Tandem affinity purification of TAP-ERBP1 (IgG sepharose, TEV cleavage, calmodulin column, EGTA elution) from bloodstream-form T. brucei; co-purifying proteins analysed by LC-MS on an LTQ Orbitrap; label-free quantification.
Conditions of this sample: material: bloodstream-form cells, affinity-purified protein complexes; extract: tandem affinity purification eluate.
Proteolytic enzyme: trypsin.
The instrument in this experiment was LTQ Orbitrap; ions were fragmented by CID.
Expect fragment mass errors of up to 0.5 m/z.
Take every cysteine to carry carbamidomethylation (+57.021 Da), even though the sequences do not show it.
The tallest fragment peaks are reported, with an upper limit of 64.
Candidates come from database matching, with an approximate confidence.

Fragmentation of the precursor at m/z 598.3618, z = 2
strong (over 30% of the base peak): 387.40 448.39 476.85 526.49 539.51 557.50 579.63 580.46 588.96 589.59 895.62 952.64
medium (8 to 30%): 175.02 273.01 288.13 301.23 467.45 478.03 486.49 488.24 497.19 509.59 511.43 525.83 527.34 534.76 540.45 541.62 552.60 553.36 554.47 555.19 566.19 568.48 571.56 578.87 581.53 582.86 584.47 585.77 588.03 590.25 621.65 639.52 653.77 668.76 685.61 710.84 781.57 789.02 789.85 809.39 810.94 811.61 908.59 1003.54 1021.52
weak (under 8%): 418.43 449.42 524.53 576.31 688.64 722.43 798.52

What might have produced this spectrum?
1. SGVGPLQAVVLR	99%

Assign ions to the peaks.
- y1, 175.02
- y2, 288.13
- y3, 387.40
- y4, 486.49
- y5, 557.50
- y6, 685.61
- y7, 798.52
- y8, 895.62
- y8++, 448.39
- y9, 952.64
- y9++, 476.85
- y10++, 526.49
- y11++, 555.19
- b4, 301.23
- b6, 511.43
- b7, 639.52
- b9, 809.39
- b10, 908.59
- b11, 1021.52
- y5-H2O, 539.51
- y7-NH3 or a9, 781.57
- prec-H2O++, 589.59
- y5-H2O M+1, 540.45

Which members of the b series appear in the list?
b4, b6, b7, b9, b10 and b11.

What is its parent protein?
fumarate reductase (NADH) (Tb05.28F8.440, Q57W39), residues 675 to 686.

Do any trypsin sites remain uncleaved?
No site was missed.